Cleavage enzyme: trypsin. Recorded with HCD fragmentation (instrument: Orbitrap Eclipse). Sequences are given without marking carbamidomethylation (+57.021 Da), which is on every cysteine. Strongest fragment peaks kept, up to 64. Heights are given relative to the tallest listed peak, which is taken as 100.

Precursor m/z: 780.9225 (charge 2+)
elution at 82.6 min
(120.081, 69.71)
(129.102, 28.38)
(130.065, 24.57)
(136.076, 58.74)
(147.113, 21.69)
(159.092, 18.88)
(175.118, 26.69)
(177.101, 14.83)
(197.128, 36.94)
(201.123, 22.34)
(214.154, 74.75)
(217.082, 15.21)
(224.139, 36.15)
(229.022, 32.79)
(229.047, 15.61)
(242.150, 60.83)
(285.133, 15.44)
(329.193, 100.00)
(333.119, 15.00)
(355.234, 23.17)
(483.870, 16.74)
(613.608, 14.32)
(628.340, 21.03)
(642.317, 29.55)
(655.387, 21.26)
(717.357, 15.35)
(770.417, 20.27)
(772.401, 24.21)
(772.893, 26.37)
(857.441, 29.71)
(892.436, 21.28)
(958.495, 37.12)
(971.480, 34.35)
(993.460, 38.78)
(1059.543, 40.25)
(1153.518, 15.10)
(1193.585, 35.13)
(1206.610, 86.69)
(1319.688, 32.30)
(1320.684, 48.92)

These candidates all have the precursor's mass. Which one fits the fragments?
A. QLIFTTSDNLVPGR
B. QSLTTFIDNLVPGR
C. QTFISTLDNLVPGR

Option A: QLIFTTSDNLVPGR.

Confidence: very strong, 99%
Assignments:
329.193,y3
1206.610,y11
214.154,a2
120.081,imm. F
242.150,b2
1320.684,y12 M+1
1059.543,y10
958.495,y9
197.128,internal VP
224.139,b2-H2O
1319.688,y12
857.441,y8
175.118,y1
772.401,parent-NH3^2
355.234,b3
655.387,y6
770.417,y7